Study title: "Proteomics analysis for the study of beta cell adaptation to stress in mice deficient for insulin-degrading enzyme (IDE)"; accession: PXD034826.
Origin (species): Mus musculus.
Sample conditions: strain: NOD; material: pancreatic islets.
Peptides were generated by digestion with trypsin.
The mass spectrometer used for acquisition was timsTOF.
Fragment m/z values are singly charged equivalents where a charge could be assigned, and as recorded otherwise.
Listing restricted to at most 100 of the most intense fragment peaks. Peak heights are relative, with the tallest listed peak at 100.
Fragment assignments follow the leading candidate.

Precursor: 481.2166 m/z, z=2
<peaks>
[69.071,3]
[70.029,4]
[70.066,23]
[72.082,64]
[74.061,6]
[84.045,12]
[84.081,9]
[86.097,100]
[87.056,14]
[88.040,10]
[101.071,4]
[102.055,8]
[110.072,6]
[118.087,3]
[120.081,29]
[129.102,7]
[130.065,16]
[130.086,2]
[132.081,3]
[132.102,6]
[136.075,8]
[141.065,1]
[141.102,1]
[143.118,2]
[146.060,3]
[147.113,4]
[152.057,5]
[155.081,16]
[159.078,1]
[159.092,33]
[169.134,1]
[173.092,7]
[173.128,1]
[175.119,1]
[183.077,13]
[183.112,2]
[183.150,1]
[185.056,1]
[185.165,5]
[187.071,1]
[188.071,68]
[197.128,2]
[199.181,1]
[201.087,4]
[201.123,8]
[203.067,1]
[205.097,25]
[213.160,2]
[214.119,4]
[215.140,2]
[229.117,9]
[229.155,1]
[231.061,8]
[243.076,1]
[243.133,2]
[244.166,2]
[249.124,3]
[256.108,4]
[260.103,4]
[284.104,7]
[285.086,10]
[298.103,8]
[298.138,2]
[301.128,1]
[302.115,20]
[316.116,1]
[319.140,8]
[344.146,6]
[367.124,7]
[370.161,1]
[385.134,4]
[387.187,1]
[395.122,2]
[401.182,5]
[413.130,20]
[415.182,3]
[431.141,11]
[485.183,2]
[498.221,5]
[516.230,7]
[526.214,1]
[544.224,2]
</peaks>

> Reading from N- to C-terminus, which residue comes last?
Tryptophan, W.

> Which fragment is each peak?
y1 205.10
y2 319.14
b2 201.09
b3 316.12
b4 431.14
b5 544.22
y2-H2O 301.13
y2-NH3 302.12
y3-NH3 401.18
b2-H2O 183.08
b3-H2O 298.10
b4-H2O 413.13
b5-H2O 526.21
a1 102.06
a2 173.09
a5 516.23
internal-AD-CO 159.08
internal-IV-CO 185.17
internal-AD 187.07
internal-DI-CO 201.12
internal-DD-CO 203.07
internal-IV 213.16
internal-VN 214.12
internal-DI 229.12
internal-DD 231.06
internal-DDI 344.15
internal-ADDI 415.18
imm(V) 72.08
imm(E-H2O) 84.05
imm(L/I) 86.10
imm(N) 87.06
imm(D) 88.04
imm(W) 159.09

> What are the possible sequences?
EADDIVNW, confident

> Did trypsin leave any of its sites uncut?
Missed cleavages: none.

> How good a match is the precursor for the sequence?
Error -0.2 ppm vs. calculated m/z 481.2167.

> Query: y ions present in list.
y1 and y2.

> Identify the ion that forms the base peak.
The annotation at m/z 86.097 is imm(L/I), which stands for the immonium ion of leucine or isoleucine.